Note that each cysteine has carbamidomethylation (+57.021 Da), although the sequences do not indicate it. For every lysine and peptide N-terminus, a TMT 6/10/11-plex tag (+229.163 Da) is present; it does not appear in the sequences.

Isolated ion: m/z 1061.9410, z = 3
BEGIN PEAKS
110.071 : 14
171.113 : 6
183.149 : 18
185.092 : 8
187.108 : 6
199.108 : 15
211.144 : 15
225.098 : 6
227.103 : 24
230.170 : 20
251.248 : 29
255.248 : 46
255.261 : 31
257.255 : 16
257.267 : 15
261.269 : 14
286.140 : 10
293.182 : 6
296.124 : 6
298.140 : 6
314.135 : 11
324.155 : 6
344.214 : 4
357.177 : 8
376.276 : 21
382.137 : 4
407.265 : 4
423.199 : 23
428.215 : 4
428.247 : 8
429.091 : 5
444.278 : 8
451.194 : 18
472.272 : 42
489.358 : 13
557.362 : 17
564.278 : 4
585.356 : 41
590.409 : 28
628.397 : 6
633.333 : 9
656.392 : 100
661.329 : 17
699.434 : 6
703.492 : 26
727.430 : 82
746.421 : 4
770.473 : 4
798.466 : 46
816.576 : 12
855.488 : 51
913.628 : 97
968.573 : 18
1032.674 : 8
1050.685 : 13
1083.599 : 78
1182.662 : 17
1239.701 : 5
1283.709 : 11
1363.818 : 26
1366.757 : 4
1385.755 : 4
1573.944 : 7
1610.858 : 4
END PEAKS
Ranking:
  GGQIAAAGLDVTTPEPLPTDHPLLTLK (99%)
Monoisotopic mass: 3182.7957 Da; Source protein: Glyoxylate reductase/hydroxypyruvate reductase (A0A3Q2E2E1); Location: 261-287; Stretches of unproven order: G1-G2, T13-E15, P16-L17, P18-D20
Peak annotations: 376.276 -> y1 | 489.358 -> y2 | 590.409 -> y3 | 703.492 -> y4 | 816.576 -> y5 | 913.628 -> y6 | 1050.685 -> y7 | 1363.818 -> y10 | 1573.944 -> y12 | 344.214 -> b2 | 472.272 -> b3 | 585.356 -> b4 | 656.392 -> b5 | 727.430 -> b6 | 798.466 -> b7 | 855.488 -> b8 | 968.573 -> b9 | 1083.599 -> b10 | 1182.662 -> b11 | 1283.709 -> b12 | 1610.858 -> b15 | 1032.674 -> y7-H2O | 1366.757 -> b13-H2O | 444.278 -> a3 | 557.362 -> a4 | 628.397 -> a5 | 699.434 -> a6 | 770.473 -> a7 | 171.113 -> int. GL | 183.149 -> int. PL-CO | 199.108 -> int. TP | 211.144 -> int. PL | 227.103 -> int. PE | 286.140 -> int. GLD | 296.124 -> int. PTD-H2O | 314.135 -> int. PTD | 324.155 -> int. PEP | 357.177 -> int. AGLD | 451.194 -> int. PTDH | 661.329 -> int. PLPTDH | 110.071 -> immonium H | 230.170 -> whole tag

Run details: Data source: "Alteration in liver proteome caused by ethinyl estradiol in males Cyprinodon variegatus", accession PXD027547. Sample source (organism): Cyprinodon variegatus. The sample: run type: fraction series; material: liver; sex: male; TMT mix: 5 ethinyl estradiol 100 ng/L pools and 5 solvent control (DMSO) pools; time: 7 days exposure. Protein digestion was performed with trypsin. The instrument in this experiment was LTQ Orbitrap Elite.